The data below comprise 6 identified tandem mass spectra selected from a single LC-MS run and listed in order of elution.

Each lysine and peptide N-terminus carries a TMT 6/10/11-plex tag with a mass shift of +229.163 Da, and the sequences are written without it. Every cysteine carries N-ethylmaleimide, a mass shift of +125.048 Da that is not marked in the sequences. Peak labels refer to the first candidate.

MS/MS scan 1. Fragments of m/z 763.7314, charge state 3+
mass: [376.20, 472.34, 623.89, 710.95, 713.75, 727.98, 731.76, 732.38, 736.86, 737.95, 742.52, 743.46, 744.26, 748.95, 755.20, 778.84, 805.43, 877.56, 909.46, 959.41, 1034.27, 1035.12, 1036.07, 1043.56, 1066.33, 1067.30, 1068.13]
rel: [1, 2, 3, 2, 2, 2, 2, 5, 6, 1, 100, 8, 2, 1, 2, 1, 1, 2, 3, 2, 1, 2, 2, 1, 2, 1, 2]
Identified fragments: 623.89 y8^2 | 736.86 y10^2 | 909.46 y13^2 | 742.52 b11^2
Best hit: NQPM[+15.9949]TPEAVRDNWEK
Match confidence: 90%
Other contenders: none

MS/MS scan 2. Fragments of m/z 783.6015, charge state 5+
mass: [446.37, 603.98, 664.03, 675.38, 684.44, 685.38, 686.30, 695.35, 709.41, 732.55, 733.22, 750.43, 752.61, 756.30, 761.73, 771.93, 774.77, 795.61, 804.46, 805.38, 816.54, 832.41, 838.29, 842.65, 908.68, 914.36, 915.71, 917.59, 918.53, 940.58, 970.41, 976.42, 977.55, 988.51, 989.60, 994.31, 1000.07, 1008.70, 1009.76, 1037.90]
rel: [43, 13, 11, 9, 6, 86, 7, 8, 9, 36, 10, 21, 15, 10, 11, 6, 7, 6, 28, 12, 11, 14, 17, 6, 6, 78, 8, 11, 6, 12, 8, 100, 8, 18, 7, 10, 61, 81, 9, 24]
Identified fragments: 446.37 y5^2 | 695.35 y9^2 | 816.54 y11^2 | 664.03 y12^3 | 752.61 y14^3 | 795.61 y15^3 | 838.29 y16^3 | 914.36 y17^3 | 976.42 y18^3 | 1000.07 y19^3 | 1037.90 y20^3 | 675.38 b4 | 804.46 b5 | 917.59 b6 | 988.51 b7 | 842.65 b16^3 | 1008.70 b20^3 | 805.38 b5 13C | 918.53 b6 13C
Best hit: YPNAELAWCQEEHKNQGYYDYVKPR
Match confidence: 99%
Other contenders: none

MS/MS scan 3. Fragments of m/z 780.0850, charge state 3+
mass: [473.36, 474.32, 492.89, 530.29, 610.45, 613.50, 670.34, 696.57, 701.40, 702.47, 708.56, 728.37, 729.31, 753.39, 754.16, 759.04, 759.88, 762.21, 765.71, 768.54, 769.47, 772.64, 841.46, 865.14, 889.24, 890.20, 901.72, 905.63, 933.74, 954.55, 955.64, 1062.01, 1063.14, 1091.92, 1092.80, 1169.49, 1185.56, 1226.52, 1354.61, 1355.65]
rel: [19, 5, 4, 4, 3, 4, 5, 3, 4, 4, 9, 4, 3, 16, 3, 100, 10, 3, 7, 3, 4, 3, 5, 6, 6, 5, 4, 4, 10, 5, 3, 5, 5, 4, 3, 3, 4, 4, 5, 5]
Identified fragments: 473.36 y2 | 610.45 y3 | 492.89 y6^2 | 530.29 b3 | 728.37 b5 | 841.46 b6 | 954.55 b7 | 1354.61 b10 | 865.14 b13^2 | 933.74 b14^2 | 474.32 y2 13C | 955.64 b7 13C | 1355.65 b10 13C
Best hit: NADVVLLCGDLNM[+15.9949]HPK
Match confidence: 90%
Other contenders: none

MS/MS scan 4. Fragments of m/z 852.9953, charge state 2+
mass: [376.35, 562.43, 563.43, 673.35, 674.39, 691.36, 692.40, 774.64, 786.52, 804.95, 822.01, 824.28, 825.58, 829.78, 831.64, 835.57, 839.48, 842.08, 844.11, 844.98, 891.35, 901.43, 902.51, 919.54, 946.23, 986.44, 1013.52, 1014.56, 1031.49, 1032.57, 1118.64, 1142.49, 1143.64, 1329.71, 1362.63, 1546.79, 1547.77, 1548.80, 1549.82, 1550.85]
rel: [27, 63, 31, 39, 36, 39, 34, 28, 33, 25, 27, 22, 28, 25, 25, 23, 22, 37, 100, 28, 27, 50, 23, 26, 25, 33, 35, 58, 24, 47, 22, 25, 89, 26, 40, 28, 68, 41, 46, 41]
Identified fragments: 376.35 y1 | 562.43 y3 | 691.36 y4 | 1362.63 y9 | 901.43 b5 | 1014.56 b6 | 1143.64 b7 | 1329.71 b9 | 844.11 precursor-H2O^2 | 563.43 y3 13C | 902.51 b5 13C
Best hit: IMQWIIEGEK
Match confidence: 98%
Other contenders: none

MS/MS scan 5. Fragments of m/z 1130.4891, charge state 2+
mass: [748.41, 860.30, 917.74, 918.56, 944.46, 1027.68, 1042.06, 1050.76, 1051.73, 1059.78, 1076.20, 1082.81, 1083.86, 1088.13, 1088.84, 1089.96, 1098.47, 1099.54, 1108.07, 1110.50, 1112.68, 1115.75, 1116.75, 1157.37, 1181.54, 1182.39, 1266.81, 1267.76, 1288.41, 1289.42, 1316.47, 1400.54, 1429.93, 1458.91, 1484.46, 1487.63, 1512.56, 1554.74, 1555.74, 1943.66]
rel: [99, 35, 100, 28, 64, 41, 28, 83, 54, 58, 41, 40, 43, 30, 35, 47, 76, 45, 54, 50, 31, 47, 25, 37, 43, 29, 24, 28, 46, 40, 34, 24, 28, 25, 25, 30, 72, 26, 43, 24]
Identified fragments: 748.41 y4 | 944.46 y6 | 1400.54 y8 | 1487.63 y9 | 1943.66 y11 | 860.30 b4 | 1316.47 b6 | 1512.56 b8
Best hit: SCCSCCPVGCSK
Match confidence: 99%
Other contenders: none

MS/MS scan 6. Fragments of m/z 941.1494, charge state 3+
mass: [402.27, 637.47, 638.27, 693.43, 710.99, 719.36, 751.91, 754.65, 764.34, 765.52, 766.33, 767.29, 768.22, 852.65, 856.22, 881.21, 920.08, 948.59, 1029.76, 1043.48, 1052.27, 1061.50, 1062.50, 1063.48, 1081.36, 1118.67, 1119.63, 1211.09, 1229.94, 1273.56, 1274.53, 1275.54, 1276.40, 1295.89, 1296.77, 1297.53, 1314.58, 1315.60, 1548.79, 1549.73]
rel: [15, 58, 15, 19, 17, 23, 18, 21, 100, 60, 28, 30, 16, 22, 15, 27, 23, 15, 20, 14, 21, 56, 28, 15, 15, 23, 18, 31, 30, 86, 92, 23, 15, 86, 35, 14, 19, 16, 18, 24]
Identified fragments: 402.27 y4 | 719.36 y7 | 1273.56 y12 | 637.47 y12^2 | 710.99 y13^2 | 754.65 y14^2 | 852.65 y16^2 | 881.21 y17^2 | 1029.76 y20^2 | 693.43 b4 | 764.34 b5 | 1061.50 b8 | 1118.67 b9 | 1314.58 b11 | 1548.79 b13 | 1052.27 b18^2 | 1211.09 b21^2 | 1295.89 b23^2 | 765.52 b5 13C | 1062.50 b8 13C | 1119.63 b9 13C | 1315.60 b11 13C
Best hit: QFGMAPSIGPVSFPEAQEGLM[+15.9949]GIGR
Match confidence: 90%
Other contenders: none

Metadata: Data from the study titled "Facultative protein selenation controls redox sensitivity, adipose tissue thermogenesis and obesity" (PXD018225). Species: Mus musculus. Digestion protease: trypsin. Instrument and fragmentation method: LTQ Orbitrap Velos, CID. MS2 resolution: low (0.5 m/z tolerance).